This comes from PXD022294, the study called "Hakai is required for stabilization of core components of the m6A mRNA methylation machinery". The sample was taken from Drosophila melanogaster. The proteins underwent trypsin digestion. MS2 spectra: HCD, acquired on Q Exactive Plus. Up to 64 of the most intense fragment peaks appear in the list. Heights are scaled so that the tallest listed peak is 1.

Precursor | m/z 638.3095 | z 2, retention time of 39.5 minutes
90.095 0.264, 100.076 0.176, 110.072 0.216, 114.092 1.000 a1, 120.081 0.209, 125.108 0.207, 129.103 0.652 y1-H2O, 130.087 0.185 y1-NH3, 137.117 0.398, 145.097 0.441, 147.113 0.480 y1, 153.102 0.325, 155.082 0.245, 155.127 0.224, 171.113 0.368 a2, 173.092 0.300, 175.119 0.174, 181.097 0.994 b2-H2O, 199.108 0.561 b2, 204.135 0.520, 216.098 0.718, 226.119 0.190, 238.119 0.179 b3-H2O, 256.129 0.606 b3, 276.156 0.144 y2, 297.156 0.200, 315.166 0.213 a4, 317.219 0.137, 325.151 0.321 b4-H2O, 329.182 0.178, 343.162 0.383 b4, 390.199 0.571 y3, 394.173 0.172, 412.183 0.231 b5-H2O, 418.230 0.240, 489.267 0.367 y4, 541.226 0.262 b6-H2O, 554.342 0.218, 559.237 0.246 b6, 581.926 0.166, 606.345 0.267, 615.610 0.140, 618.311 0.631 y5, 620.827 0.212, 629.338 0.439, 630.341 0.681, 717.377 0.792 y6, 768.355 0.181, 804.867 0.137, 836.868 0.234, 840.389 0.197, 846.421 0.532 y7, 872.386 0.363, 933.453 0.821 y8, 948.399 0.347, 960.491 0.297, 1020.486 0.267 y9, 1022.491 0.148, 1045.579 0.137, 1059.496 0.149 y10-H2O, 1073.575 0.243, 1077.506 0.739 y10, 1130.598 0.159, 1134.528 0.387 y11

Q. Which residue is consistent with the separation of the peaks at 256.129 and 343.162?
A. The gap equals 87.033 and corresponds to serine (S), which has a residue mass of 87.032.

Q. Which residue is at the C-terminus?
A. Lysine, i.e. K.

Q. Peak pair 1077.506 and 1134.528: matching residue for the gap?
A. The residue matching the gap of 57.022 is glycine (G), residue mass 57.021.

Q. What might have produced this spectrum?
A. [+42.0106]-VGGSSEVEVNEK
Estimated probability: 0.90